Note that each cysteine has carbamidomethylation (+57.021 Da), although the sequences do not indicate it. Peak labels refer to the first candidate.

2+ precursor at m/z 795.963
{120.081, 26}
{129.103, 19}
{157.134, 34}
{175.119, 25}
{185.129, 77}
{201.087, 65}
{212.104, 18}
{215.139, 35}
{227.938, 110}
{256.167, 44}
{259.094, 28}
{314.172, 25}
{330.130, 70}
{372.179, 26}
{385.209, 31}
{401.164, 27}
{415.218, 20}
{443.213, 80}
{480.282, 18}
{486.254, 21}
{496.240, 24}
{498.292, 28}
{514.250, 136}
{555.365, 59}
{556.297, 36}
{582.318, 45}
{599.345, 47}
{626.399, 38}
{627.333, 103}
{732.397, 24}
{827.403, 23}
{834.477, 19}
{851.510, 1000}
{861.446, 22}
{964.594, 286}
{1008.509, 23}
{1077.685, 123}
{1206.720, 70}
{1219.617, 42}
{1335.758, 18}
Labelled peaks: 175.119: y1 | 555.365: y5 | 626.399: y6 | 851.510: y8 | 964.594: y9 | 1077.685: y10 | 1206.720: y11 | 1335.758: y12 | 185.129: b2 | 256.167: b3 | 385.209: b4 | 514.250: b5 | 627.333: b6 | 834.477: y8-17 | 496.240: b5-18 | 157.134: a2 | 486.254: a5 | 599.345: a6 | 201.087: internal-AQ[Deamidated] | 259.094: internal-Q[Deamidated]E | 314.172: internal-LAQ[Deamidated] | 330.130: internal-AQ[Deamidated]E | 372.179: internal-Q[Deamidated]EI | 443.213: internal-LAQ[Deamidated]E
Putative peptide: ALAQ[Deamidated]EILPQAPIAVR - 0.99
PTMs: deamidation on Q4
Elemental formula: C72H123N19O21
Share of listed intensity explained: 83%
Bond coverage: 9 of 14
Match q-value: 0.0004

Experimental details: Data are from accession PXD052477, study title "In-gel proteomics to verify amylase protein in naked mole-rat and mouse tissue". Species in the dataset: Mus musculus and Heterocephalus glaber. Sample details: extract: in-gel tryptic digest. Peptides were generated by digestion with trypsin. Which instrument and fragmentation? Orbitrap Exploris 480 and HCD.